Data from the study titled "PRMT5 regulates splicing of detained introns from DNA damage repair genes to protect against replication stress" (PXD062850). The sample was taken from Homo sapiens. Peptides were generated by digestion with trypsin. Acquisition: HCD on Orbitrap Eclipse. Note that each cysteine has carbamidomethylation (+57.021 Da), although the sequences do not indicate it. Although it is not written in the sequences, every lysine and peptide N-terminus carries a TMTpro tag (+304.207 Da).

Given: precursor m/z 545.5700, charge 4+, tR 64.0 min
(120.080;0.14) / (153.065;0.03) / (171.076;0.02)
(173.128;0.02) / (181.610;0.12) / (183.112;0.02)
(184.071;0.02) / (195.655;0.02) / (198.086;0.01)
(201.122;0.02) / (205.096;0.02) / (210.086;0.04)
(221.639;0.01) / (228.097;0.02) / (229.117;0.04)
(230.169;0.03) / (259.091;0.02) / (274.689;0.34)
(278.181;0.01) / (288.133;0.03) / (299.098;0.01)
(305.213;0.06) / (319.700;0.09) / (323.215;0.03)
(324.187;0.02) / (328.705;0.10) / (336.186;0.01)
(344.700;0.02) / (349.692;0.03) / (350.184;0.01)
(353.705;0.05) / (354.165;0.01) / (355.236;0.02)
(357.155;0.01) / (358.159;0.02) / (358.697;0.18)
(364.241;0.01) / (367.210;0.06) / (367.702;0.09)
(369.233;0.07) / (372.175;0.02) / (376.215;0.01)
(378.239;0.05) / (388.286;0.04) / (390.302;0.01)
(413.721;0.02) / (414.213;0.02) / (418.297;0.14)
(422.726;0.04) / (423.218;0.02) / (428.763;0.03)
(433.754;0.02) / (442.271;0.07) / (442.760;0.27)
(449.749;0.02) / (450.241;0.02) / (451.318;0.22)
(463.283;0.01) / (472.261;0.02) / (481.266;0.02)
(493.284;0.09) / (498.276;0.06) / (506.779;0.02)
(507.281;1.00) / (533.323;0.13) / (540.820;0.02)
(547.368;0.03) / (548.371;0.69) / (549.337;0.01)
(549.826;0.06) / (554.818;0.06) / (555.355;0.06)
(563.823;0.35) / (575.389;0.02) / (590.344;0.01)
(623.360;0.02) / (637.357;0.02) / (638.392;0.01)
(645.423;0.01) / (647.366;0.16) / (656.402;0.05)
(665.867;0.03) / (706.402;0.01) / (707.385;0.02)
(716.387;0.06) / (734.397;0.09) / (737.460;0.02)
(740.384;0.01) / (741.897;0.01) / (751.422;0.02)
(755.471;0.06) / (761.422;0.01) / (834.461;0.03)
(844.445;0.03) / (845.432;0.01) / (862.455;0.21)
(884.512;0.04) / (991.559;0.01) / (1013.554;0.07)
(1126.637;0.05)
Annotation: 120.08 imm(F); 173.13 int. TV-CO; 183.11 int. TV-H2O; 201.12 int. TV; 205.10 int. FG; 221.64 b1²⁺; 229.12 int. VE; 259.09 int. EE; 274.69 y2²⁺; 278.18 b2²⁺; 305.21 intact tag; 319.70 b3-H2O²⁺; 328.71 b3²⁺; 354.17 int. EEL-H2O; 358.16 int. VEE; 369.23 b4-H2O²⁺; 372.18 int. EEL; 378.24 b4²⁺; 433.75 b5-H2O²⁺; 442.27 b1; 442.76 b5²⁺; 451.32 y1; 498.28 b6-H2O²⁺; 507.28 b6²⁺; 548.37 y2; 554.82 b7-H2O²⁺; 555.36 b2; 563.82 b7²⁺; 637.36 b8²⁺; 638.39 b3-H2O; 656.40 b3; 665.87 b9²⁺; 707.39 b10-H2O²⁺; 716.39 b10²⁺; 737.46 b4-H2O; 755.47 b4; 884.51 b5; 1013.55 b6; 1126.64 b7
Best candidate: HLTVEELFGTSLPK
Confidence: 0.99
Theoretical neutral mass: 2178.2546 Da; Mass error: -1.7 ppm; Explained intensity: 64%; Protein match: mRNA-decapping enzyme 1A (DCP1A, Q9NPI6); Protein positions: 216-229; Protein's organism: Homo sapiens; Measured neutral mass: 2178.251 Da